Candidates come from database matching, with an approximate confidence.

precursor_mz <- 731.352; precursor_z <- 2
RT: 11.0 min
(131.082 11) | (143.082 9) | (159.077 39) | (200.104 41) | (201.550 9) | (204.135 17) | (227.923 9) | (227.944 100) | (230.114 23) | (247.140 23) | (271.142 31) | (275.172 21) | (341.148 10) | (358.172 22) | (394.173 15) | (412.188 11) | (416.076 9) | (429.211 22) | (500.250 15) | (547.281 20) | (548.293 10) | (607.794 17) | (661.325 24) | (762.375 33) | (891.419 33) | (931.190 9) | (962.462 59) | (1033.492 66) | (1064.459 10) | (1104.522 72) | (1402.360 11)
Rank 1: SAAQAAAQ[+0.9840]TNSNAAGK
Confidence: 0.99
Mods: deamidation on Q8
Elemental formula: C57H96N20O25
Theoretical neutral mass: 1460.6855 Da
Explained intensity: 75%
Backbone bonds with an ion: 11 of 15
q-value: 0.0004
Source protein: SERPINE1 mRNA-binding protein 1 (Serbp1, Q9CY58)
Species: Mus musculus
Neutral mass: 1460.689 Da
Ion assignments: 131.08 = a2 | 143.08 = int. AA | 159.08 = b2 | 200.10 = int. AQ | 204.14 = y2 | 230.11 = b3 | 271.14 = int. AAQ | 275.17 = y3 | 341.15 = b4-NH3 | 358.17 = b4 | 412.19 = b5-NH3 | 429.21 = b5 | 500.25 = b6 | 547.28 = y6 | 607.79 = y13-H2O^2 | 661.33 = y7 | 762.38 = y8 | 891.42 = y9 | 962.46 = y10 | 1033.49 = y11 | 1104.52 = y12

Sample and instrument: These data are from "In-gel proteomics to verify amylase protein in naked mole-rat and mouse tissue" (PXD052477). Species listed for the study: Mus musculus and Heterocephalus glaber. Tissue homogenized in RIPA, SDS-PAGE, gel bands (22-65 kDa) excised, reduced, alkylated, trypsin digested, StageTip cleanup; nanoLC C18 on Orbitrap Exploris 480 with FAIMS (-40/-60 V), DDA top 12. Conditions of this sample: extract: in-gel tryptic digest. The digesting enzyme was trypsin. Instrument: Orbitrap Exploris 480; fragmentation: HCD.